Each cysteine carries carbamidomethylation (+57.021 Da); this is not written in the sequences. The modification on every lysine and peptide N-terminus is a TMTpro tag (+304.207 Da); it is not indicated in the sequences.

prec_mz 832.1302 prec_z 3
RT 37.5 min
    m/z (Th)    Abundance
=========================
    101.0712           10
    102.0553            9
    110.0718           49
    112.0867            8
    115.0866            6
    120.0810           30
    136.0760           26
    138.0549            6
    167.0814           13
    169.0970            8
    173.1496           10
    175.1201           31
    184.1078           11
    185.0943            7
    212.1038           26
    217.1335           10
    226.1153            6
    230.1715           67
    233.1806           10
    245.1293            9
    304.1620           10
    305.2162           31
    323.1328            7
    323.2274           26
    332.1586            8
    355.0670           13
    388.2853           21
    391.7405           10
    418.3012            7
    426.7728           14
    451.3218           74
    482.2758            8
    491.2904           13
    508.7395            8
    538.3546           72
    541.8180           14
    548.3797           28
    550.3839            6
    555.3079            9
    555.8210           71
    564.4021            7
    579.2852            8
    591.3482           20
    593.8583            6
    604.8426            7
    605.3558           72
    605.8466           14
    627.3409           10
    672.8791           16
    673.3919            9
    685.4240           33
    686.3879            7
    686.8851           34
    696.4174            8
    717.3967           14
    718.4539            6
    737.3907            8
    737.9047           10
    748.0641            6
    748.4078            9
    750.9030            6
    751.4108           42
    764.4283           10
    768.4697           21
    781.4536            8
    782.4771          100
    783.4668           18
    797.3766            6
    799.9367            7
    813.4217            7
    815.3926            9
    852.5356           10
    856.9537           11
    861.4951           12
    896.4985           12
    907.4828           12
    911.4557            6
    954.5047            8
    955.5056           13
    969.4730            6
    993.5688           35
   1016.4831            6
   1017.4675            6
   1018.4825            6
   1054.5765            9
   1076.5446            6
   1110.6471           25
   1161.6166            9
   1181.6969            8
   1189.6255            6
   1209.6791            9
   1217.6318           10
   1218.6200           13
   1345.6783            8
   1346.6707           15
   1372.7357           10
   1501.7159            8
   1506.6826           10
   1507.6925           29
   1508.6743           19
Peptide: KDEEVYEPNPFSK
Posterior probability: 99%
Modified residues: only the fixed ones
Elemental formula: C95[13C]21H179N19[15N]6O34
Calculated monoisotopic mass: 2493.3573 Da
Error: +4.6 ppm
Share of listed intensity explained: 49%
Species: Mus musculus
Identified fragments: 102.06 imm E; 120.08 imm F; 136.08 imm Y; 184.11 int(PN-CO); 212.10 int(PN); 217.13 int(PF-CO); 245.13 int(PF); 305.22 tag ion; 332.16 int(PFS); 391.74 y4++; 426.77 b2++; 451.32 y1; 491.29 b3++; 538.35 y2; 555.82 b4++; 605.36 b5++; 685.42 y3; 686.89 b6++; 751.41 b7++; 782.48 y4; 799.94 b8++; 852.54 b2; 856.95 b9++; 896.50 y5; 993.57 y6; 1110.65 b4; 1181.70 a5; 1209.68 b5; 1372.74 b6

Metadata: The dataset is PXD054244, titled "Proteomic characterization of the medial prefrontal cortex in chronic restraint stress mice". Sampled organism(s): Mus musculus. Chronic restraint stress was used to model depression in mice, and proteins of the medial prefrontal cortex were compared between stressed and control mice by TMT-labelled quantitative proteomics. Differential proteins were analysed for functional enrichment, pointing to synaptic function, autophagy and Wnt2b/beta-catenin signalling. Conditions of this sample: material: medial prefrontal cortex. Protease for the digest: trypsin. The spectra were recorded on Orbitrap Fusion Lumos.